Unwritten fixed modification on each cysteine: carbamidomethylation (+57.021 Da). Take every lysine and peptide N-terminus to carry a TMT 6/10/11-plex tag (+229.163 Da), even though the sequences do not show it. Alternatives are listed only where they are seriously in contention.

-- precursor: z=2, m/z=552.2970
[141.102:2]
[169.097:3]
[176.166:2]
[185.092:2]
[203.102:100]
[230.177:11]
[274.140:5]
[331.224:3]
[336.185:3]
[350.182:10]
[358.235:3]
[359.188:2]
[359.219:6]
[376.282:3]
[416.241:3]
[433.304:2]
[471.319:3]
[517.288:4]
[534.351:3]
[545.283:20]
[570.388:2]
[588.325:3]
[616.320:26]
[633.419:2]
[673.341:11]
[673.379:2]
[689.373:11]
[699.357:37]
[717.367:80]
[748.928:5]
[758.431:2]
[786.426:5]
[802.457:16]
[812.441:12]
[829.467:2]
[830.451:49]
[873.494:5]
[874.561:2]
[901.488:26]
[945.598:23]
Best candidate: EGEATLAPS (confidence 99%)
PTMs: only the fixed ones
Chemical formula: C44[13C]4H79N10[15N]O18
Error: +7.7 ppm
Intensity explained: 81%
Backbone bonds with an ion: 7 of 8
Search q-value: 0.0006
Protein match: Alkyl hydroperoxide reductase C (ahpC, P0AE10)
Location: 172-180
Taxon: Escherichia coli
Specificity: one end was not made by the enzyme
Order taken from the database: P8-S9
Fragment annotation: 141.10 internal AP-CO | 169.10 internal AP | 185.09 y2-H2O | 203.10 y2 | 274.14 y3 | 331.22 a1 | 359.22 b1 | 416.24 b2 | 517.29 a3 | 545.28 b3 | 588.33 a4 | 616.32 b4 | 689.37 a5 | 699.36 b5-H2O | 717.37 b5 | 802.46 a6 | 812.44 b6-H2O | 830.45 b6 | 873.49 a7 | 901.49 b7

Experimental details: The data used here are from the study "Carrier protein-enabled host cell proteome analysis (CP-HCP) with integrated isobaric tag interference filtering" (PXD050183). Taxon: Escherichia coli. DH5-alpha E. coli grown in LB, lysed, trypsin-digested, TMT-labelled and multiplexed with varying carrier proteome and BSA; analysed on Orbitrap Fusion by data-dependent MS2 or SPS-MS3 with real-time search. Protein cleavage by trypsin. Data were collected with HCD fragmentation on Orbitrap Fusion.